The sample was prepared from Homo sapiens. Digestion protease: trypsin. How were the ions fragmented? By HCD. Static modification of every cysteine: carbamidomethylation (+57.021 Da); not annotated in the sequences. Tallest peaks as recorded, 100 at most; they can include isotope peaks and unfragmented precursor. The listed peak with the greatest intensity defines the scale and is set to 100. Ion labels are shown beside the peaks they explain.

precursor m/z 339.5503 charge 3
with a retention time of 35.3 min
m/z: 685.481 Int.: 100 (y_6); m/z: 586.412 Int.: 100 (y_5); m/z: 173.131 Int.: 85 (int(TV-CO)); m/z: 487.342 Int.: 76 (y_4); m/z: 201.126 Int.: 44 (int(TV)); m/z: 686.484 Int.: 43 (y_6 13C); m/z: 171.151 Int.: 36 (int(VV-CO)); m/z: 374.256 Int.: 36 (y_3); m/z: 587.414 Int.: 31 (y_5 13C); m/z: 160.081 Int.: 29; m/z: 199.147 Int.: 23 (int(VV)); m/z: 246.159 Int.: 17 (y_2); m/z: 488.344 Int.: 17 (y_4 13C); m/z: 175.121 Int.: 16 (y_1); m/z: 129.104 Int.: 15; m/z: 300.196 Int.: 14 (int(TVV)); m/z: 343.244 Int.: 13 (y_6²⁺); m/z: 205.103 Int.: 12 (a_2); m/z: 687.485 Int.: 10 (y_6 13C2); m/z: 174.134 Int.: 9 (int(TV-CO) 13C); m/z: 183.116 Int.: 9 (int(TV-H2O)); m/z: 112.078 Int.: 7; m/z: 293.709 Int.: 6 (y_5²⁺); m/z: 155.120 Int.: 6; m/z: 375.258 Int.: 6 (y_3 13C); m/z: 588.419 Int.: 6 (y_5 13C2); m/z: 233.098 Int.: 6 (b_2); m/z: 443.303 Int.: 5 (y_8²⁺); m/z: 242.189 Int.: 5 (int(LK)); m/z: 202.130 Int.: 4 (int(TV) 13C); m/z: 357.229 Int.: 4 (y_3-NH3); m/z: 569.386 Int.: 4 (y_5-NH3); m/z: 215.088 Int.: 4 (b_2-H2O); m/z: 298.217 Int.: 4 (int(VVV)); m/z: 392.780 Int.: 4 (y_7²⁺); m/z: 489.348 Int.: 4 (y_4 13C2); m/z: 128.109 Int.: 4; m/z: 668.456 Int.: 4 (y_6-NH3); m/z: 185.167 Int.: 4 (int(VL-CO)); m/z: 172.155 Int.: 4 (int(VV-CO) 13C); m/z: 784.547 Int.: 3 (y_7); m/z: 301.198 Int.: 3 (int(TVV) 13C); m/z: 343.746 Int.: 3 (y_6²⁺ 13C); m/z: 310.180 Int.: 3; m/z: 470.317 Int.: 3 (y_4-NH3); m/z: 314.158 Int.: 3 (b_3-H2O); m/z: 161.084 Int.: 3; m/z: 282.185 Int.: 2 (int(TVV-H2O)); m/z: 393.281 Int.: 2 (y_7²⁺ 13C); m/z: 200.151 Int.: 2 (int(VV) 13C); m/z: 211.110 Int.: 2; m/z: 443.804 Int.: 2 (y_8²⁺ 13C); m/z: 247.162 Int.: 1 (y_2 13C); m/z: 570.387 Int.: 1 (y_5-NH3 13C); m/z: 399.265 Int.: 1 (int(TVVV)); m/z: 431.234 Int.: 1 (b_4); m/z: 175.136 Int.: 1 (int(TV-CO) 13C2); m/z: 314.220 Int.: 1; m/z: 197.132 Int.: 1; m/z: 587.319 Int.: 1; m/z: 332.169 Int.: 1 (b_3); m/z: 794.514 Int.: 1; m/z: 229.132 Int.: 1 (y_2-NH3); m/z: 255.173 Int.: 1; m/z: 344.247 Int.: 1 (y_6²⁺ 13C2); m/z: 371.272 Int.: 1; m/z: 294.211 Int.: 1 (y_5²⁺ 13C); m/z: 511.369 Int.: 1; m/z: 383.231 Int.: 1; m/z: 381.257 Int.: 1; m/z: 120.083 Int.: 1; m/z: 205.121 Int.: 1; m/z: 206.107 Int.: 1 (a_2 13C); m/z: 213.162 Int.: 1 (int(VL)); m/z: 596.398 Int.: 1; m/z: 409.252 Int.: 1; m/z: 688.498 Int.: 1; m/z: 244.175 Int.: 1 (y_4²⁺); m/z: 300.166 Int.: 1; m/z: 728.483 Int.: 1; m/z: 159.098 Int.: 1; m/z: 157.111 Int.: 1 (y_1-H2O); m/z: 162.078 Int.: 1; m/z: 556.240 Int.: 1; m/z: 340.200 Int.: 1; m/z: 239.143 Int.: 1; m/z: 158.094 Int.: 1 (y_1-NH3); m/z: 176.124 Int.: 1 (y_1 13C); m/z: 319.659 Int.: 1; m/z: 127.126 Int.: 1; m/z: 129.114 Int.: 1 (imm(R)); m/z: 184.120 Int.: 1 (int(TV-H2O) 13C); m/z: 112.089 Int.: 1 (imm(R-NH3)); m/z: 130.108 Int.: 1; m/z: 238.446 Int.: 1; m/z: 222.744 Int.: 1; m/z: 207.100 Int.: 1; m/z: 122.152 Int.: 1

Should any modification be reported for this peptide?
Nope.

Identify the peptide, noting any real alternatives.
MTVVVLKAR
Chance of being right: 99%
Close rivals: none

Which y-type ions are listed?
y1, y2, y3, y4, y5, y6, y7 and y8.

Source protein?
Synaptotagmin-11 (SYT11, Q9BT88), residues 308 to 316.

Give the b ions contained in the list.
b2, b3 and b4.

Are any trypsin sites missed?
1, located after K7.